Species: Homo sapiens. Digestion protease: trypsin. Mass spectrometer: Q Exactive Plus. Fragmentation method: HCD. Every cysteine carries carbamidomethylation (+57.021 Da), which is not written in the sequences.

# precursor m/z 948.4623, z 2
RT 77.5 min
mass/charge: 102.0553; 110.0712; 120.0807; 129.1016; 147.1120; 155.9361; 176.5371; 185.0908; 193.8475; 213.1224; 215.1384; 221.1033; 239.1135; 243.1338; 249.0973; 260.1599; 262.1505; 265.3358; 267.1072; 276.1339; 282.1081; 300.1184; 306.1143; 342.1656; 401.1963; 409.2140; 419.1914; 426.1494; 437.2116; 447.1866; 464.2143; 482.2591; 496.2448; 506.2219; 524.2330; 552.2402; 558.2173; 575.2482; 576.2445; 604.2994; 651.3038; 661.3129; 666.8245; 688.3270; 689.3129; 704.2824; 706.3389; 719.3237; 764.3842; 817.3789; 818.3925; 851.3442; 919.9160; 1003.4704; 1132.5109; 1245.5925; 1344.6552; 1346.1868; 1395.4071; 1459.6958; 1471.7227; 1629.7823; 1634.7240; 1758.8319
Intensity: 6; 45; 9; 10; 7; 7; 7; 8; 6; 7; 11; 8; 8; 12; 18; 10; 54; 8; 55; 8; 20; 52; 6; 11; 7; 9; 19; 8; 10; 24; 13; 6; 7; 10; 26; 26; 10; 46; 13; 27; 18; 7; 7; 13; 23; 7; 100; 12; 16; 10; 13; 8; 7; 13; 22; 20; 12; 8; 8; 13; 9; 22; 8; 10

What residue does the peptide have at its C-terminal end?
Arginine, i.e. R.

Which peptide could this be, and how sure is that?
HEGLDVIENAVDNLDSR, probability 0.99

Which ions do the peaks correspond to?
102.0553 [immonium E]; 110.0712 [immonium H]; 215.1384 [int(IE-28)]; 239.1135 [a2]; 243.1338 [int(IE)]; 249.0973 [b2-18]; 262.1505 [y2]; 267.1072 [b2]; 306.1143 [b3-18]; 409.2140 [a4]; 437.2116 [b4]; 552.2402 [b5]; 604.2994 [y5]; 651.3038 [b6]; 719.3237 [y6]; 764.3842 [b7]; 818.3925 [y7]; 1003.4704 [y9]; 1132.5109 [y10]; 1245.5925 [y11]; 1344.6552 [y12]; 1459.6958 [y13]; 1629.7823 [y15]; 1758.8319 [y16]

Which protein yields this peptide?
SLIT-ROBO Rho GTPase-activating protein 3 (SRGAP3, O43295), residues 296 to 312.

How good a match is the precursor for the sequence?
From the calculated m/z, 948.4583, an error of +4.2 ppm follows.

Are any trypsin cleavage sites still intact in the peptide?
No site was missed.